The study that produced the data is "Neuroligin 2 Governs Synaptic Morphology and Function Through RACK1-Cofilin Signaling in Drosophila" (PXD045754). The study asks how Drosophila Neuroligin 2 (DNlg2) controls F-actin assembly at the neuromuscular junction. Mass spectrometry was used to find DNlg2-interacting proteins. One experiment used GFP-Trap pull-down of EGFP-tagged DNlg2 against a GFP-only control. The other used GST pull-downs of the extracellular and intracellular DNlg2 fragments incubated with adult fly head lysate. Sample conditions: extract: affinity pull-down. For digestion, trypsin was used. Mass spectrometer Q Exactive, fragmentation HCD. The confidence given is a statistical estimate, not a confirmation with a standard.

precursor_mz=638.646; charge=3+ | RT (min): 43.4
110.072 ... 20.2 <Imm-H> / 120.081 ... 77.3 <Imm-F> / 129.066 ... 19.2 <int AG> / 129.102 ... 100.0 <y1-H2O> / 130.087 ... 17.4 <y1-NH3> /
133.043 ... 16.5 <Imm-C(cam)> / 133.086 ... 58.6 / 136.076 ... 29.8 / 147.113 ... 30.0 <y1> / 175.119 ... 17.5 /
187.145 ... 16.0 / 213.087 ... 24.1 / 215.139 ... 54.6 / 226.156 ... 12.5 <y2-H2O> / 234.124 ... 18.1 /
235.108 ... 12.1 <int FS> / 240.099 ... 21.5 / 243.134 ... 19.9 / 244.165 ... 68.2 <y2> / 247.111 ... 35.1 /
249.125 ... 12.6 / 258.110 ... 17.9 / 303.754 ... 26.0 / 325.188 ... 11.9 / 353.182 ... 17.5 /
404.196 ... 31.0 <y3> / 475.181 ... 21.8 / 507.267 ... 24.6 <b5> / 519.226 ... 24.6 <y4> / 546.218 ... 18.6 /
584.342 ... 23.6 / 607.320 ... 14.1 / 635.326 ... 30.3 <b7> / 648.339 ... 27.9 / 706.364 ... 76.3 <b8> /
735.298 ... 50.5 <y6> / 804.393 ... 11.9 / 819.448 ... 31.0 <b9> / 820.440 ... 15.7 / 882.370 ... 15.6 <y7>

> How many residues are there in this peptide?
Residues: 18.

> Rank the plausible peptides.
VQAHAGAALVNFSEDC(+57.02)PK
Certainty: 99%

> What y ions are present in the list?
y1, y2, y3, y4, y6 and y7.

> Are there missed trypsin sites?
None present.

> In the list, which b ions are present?
b5, b7, b8 and b9.